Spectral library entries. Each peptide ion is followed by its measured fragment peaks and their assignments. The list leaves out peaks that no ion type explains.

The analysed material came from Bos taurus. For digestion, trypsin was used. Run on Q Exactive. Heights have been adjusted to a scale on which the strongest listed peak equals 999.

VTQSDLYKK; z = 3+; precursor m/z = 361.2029
	101.07 | 129 = immonium Q
	129.10 | 903 = y_1-H2O
	130.09 | 304 = y_1-NH3
	136.08 | 260 = immonium Y
	147.11 | 586 = y_1
	173.13 | 507 = a_2
	201.12 | 186 = b_2
	257.20 | 84 = y_2-H2O
	275.21 | 375 = y_2
	276.18 | 60 = y_4^2
	316.15 | 212 = internal SDL
	377.21 | 56 = y_6^2
	399.19 | 94 = b_4-NH3
	432.24 | 219 = y_7-H2O^2
	432.73 | 230 = y_7-NH3^2
	438.27 | 335 = y_3
	479.22 | 73 = internal SDLY
	482.76 | 62 = y_8-H2O^2
	491.77 | 123 = y_8^2
	551.36 | 211 = y_4
	666.38 | 167 = y_5
	753.42 | 999 = y_6
	864.45 | 118 = y_7-NH3
Est. probability: 99%

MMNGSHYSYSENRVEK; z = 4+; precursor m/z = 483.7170
	102.06 | 72 = immonium E
	104.05 | 999 = immonium M
	110.07 | 293 = immonium H
	129.10 | 258 = y_1-H2O
	130.09 | 239 = y_1-NH3
	136.08 | 502 = immonium Y
	147.11 | 301 = y_1
	172.07 | 68 = internal NG
	223.11 | 96 = internal YS-CO
	235.09 | 386 = a_2
	246.09 | 93 = internal MN
	251.10 | 56 = internal YS
	258.15 | 56 = y_2-H2O
	263.09 | 88 = b_2
	276.16 | 59 = y_2
	282.12 | 70 = internal GSH
	301.13 | 58 = internal HY
	323.19 | 141 = y_5^2
	396.16 | 56 = internal NGSH
	431.23 | 60 = y_7^2
	519.25 | 59 = y_13^3
	556.27 | 105 = y_9^2
	557.26 | 121 = y_14^3
	600.94 | 99 = y_15^3
	637.81 | 119 = y_10^2
	645.37 | 109 = y_5
	706.33 | 118 = y_11^2
	749.85 | 65 = y_12^2
	774.41 | 87 = y_6
	778.36 | 198 = y_13^2
	835.38 | 196 = y_14^2
	861.45 | 197 = y_7
	1024.51 | 107 = y_8
	1111.54 | 189 = y_9
	1274.61 | 119 = y_10
Est. probability: 99%

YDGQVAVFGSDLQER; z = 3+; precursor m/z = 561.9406
	102.06 | 45 = immonium E
	120.08 | 999 = immonium F
	136.08 | 271 = immonium Y
	143.12 | 87 = internal VA-CO
	171.11 | 68 = internal VA
	175.12 | 218 = y_1
	177.10 | 51 = internal FG-CO
	186.09 | 52 = internal GQ
	205.10 | 79 = internal FG
	251.10 | 41 = a_2
	279.10 | 70 = b_2
	285.16 | 64 = internal GQV
	301.12 | 70 = internal DGQ
	304.16 | 72 = y_2
	356.19 | 36 = internal GQVA
	400.18 | 61 = internal DGQV
	432.22 | 153 = y_3
	436.18 | 38 = a_4
	464.18 | 144 = b_4
	545.31 | 251 = y_4
	552.28 | 43 = y_10-H2O^2
	617.26 | 44 = b_6-NH3
	634.29 | 150 = b_6
	660.33 | 138 = y_5
	733.35 | 85 = b_7
	747.37 | 226 = y_6
	786.38 | 85 = y_7-H2O
	804.39 | 635 = y_7
	933.45 | 48 = y_8-H2O
	951.46 | 351 = y_8
	1050.52 | 73 = y_9
Est. probability: 99%

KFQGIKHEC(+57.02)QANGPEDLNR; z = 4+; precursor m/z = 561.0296
	101.07 | 143 = immonium Q
	110.07 | 136 = immonium H
	120.08 | 91 = immonium F
	175.12 | 304 = y_1
	272.14 | 99 = y_2-NH3
	289.16 | 249 = y_2
	363.18 | 121 = y_6-H2O^2
	372.19 | 392 = y_6^2
	402.25 | 382 = y_3
	517.27 | 999 = y_4
	574.34 | 87 = b_5
	628.31 | 684 = y_5-H2O
	628.82 | 74 = b_10^2
	646.32 | 635 = y_5
	664.33 | 87 = b_11^2
	664.84 | 96 = b_11^2+i
	721.36 | 90 = b_12^2
	740.86 | 76 = b_13-H2O^2
	741.36 | 320 = b_13-NH3^2
	743.37 | 308 = y_6
	749.87 | 154 = b_13^2
	750.37 | 167 = b_13^2+i
	800.39 | 232 = y_7
	914.43 | 100 = y_8
Est. probability: 99%